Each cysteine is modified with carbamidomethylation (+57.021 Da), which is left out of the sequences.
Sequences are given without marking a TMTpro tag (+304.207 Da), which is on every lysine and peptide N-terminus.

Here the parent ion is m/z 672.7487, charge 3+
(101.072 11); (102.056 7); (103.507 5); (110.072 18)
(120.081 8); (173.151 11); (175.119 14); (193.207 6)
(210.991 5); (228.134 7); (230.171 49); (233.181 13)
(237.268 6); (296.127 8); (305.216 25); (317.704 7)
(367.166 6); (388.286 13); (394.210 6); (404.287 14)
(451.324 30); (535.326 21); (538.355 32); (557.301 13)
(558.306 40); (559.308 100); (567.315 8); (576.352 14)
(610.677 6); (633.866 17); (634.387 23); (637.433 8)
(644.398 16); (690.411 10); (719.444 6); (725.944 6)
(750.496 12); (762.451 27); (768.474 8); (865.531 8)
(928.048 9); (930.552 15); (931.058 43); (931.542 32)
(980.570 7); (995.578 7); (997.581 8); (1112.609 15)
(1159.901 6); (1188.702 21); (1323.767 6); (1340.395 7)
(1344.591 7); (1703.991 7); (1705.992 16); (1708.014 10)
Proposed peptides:
- GEKLDDLVSK: secure, 99%
Modified residues: only the fixed ones
Formula: C71[13C]21H157N15[15N]6O27
Matched intensity: 20%
Cleavages seen: 6 of 9
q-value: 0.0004
Species: Mus musculus
Neutral mass: 2015.224 Da
Marked peaks:
(101.072 11) = unknown; (102.056 7) = imm E; (103.507 5) = unknown; (110.072 18) = unknown
(120.081 8) = unknown; (173.151 11) = unknown; (175.119 14) = unknown; (193.207 6) = unknown
(210.991 5) = unknown; (228.134 7) = unknown; (230.171 49) = unknown; (233.181 13) = unknown
(237.268 6) = unknown; (296.127 8) = unknown; (305.216 25) = cleaved tag; (317.704 7) = unknown
(367.166 6) = unknown; (388.286 13) = unknown; (394.210 6) = unknown; (404.287 14) = unknown
(451.324 30) = y1; (535.326 21) = unknown; (538.355 32) = y2; (557.301 13) = unknown
(558.306 40) = unknown; (559.308 100) = unknown; (567.315 8) = unknown; (576.352 14) = b5^2
(610.677 6) = unknown; (633.866 17) = b6^2; (634.387 23) = unknown; (637.433 8) = y3
(644.398 16) = unknown; (690.411 10) = b7^2; (719.444 6) = unknown; (725.944 6) = unknown
(750.496 12) = y4; (762.451 27) = unknown; (768.474 8) = unknown; (865.531 8) = y5
(928.048 9) = unknown; (930.552 15) = unknown; (931.058 43) = unknown; (931.542 32) = unknown
(980.570 7) = y6; (995.578 7) = unknown; (997.581 8) = unknown; (1112.609 15) = unknown
(1159.901 6) = unknown; (1188.702 21) = unknown; (1323.767 6) = unknown; (1340.395 7) = unknown
(1344.591 7) = unknown; (1703.991 7) = unknown; (1705.992 16) = unknown; (1708.014 10) = unknown

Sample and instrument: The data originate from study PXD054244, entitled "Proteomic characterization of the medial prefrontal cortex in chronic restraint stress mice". The sample under study is from Mus musculus. Sample conditions: material: medial prefrontal cortex. Peptides were generated by digestion with trypsin. Spectrometer: Orbitrap Fusion Lumos.